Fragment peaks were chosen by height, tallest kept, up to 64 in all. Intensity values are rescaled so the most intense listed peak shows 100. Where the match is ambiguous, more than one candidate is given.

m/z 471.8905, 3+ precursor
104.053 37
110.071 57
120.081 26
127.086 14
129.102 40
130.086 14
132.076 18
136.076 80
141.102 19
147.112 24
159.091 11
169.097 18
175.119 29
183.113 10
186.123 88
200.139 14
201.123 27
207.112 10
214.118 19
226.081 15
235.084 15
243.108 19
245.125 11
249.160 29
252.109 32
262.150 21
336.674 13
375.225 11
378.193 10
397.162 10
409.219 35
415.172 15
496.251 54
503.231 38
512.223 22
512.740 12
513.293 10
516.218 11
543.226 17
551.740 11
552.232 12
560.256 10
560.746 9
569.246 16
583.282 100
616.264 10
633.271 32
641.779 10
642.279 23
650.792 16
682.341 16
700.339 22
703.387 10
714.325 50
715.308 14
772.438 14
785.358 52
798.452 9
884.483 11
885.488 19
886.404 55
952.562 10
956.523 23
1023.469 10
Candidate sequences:
#1 IYNHTAMSSFSR (near certain, 99%)
Mods: none
Chemical formula: C61H92N18O19S
Calculated mass: 1412.6507 Da
Share of listed intensity explained: 56%
Bond coverage: 10 of 11
Precursor neutral mass: 1412.650 Da
Peaks accounted for: imm M (104.053), imm H (110.071), imm F (120.081), imm Y (136.076), y1 (175.119), y2-17 (245.125), a2 (249.160), internal-NH (252.109), y2 (262.150), y3 (409.219), internal-YNH (415.172), y4 (496.251), b9(2+) (503.231), internal-YNHT (516.218), y10-18(2+) (560.256), y10-17(2+) (560.746), y5 (583.282), y11-18(2+) (641.779), y11-17(2+) (642.279), y11(2+) (650.792), b6-18 (682.341), b6 (700.339), y6 (714.325), y7 (785.358), y8 (886.404), y9 (1023.469)

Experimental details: This sample is of Maribacter sp. MAR_2009_72 origin. Experimental condition: strain: MAR_2009_72 (DSM 29384); material: cells; medium: HaHa_100V with 0.3 g/L casamino acids; treatment: galactose; dose: 2 g/L; time: harvest at OD600 0.25. Enzymatic digestion was performed using trypsin. Mass spectrometer Q Exactive HF, fragmentation HCD.